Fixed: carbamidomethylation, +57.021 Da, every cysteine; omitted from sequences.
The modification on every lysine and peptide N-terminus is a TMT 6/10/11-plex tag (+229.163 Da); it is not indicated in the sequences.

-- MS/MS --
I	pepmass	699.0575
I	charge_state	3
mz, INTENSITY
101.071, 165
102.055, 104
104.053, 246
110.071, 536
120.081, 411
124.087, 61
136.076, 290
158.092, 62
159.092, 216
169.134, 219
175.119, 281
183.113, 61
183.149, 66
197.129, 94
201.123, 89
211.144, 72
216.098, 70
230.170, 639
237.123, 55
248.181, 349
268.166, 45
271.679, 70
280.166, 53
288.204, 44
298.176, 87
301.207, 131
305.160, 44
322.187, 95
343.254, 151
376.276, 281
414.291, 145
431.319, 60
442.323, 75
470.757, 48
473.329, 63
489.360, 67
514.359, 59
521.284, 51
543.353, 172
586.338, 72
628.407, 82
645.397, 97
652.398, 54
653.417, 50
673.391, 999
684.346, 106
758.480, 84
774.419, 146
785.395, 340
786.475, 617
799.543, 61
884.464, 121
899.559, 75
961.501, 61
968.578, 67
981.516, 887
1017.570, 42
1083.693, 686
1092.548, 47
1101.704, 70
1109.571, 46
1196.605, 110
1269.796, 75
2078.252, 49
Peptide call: ALQMLLSQPVTYQAFR - 0.99
Monoisotopic mass: 2094.1499 Da; Intensity explained: 63%; Cleavages seen: 13 of 15; Protein: Bcl-2-like protein 13 (BCL2L13, Q9BXK5); Precursor neutral mass: 2094.151 Da; Order taken from the database: Q3-M4, Q13-A14
Annotation:
ion	m/z
imm(Q)	101.071
imm(M)	104.053
imm(F)	120.081
imm(Y)	136.076
y1-NH3+	158.092
PV-CO internal	169.134
y1+	175.119
LS-H2O internal	183.113
PV internal	197.129
LS internal	201.123
SQ internal	216.098
whole tag	230.170
PVT-H2O internal	280.166
PVT internal	298.176
b1+	301.207
y2-NH3+	305.160
y2+	322.187
b2+	414.291
a3+	514.359
y4+	521.284
a4+	645.397
b4+	673.391
y5+	684.346
a5+	758.480
y6+	785.395
b5+	786.475
y7+	884.464
b6+	899.559
b7-H2O+	968.578
y8+	981.516
y9-NH3+	1092.548
y9+	1109.571
y10+	1196.605

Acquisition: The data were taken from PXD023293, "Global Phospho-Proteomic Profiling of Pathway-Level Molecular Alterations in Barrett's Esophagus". Biological source: Homo sapiens. Conditions of this sample: material: esophageal biopsy; multiplexed: Barrett's esophagus, paired adjacent normal and non-Barrett's control biopsies. The protease here was trypsin. Data acquired on Q Exactive HF-X. Note that fragments of known charge are reported as if singly charged.